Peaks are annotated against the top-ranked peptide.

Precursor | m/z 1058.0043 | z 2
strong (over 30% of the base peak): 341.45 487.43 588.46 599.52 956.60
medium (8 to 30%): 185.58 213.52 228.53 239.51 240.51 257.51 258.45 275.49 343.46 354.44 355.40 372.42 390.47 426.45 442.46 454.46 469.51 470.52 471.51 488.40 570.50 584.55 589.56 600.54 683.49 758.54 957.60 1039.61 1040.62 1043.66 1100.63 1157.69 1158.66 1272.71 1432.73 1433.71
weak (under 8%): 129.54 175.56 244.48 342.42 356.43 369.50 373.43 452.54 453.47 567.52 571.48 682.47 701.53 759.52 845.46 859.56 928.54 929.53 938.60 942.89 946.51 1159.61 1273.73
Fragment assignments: 213.52 is b2; 275.49 is y2; 341.45 is b3; 372.42 is y3-H2O; 390.47 is y3; 452.54 is b4-NH3; 469.51 is b4; 487.43 is y4; 488.40 is y4 M+1; 567.52 is b5-NH3; 570.50 is y5-H2O or y12-H2O(2+); 584.55 is b5; 588.46 is y5; 589.56 is y5 M+1; 683.49 is b6; 701.53 is y6; 758.54 is y7; 759.52 is y7 M+1; 859.56 is y8; 938.60 is y9-H2O; 956.60 is y9; 957.60 is y9 M+1; 1043.66 is y10; 1100.63 is y11; 1157.69 is y12; 1158.66 is y12 M+1; 1272.71 is y13; 1273.73 is y13 M+1; 1432.73 is y14; 1433.71 is y14 M+1
Assignment: IVQQDVC[+57.0215]DGGSPTGITPDQK (99%)
Formula: C87H143N25O34S; Explained intensity: 61%; Backbone bonds with an ion: 17 of 19; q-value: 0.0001; Protein match: Uncharacterized protein (A0A913Y531); Species: Exaiptasia diaphana; Observed mass: 2113.994 Da; Residues the ladder does not order: I1-V2, Q19-K20

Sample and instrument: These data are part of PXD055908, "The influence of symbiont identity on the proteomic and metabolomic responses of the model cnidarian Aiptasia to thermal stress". Sample from Exaiptasia diaphana. The sample: material: host tissue fraction (symbionts removed). Protease for the digest: trypsin. The instrument was Orbitrap Fusion Lumos, and the fragmentation method was HCD. Expect fragment mass errors of up to 0.5 m/z.